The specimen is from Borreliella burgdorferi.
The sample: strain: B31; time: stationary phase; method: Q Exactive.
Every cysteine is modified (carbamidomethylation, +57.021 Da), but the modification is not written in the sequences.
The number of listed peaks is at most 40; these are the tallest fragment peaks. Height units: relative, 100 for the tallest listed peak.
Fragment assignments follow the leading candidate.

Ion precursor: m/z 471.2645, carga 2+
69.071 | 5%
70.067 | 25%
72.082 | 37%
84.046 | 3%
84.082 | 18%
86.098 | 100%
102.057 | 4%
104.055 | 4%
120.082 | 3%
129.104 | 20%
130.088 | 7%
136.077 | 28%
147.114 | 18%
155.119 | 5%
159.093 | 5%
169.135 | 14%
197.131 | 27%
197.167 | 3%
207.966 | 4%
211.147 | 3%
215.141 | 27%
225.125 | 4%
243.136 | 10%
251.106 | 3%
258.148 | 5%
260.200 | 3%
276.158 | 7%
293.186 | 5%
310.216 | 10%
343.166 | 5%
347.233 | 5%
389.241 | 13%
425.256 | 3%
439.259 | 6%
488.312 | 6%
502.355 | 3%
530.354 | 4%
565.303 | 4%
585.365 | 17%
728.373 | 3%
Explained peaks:
  147.114 y1+ +K
  260.200 y2+ +L
  488.312 y4+ +IN[Deamidated]
  585.365 y5+ +P
  293.186 y5++
  129.104 y1-H2O+
  130.088 y1-NH3+
  439.259 IPIN[Deamidated] internal
  70.067 Imm-P
  84.082 Imm-K-NH3
  86.098 Imm-L/I
First choice: [Acetyl]-NSIPIN[Deamidated]LK
Reliability: near certain, 99%
Modifications: acetylation on the N-terminus and deamidation on N6 | Error: -9.0 ppm | Intensity explained: 48%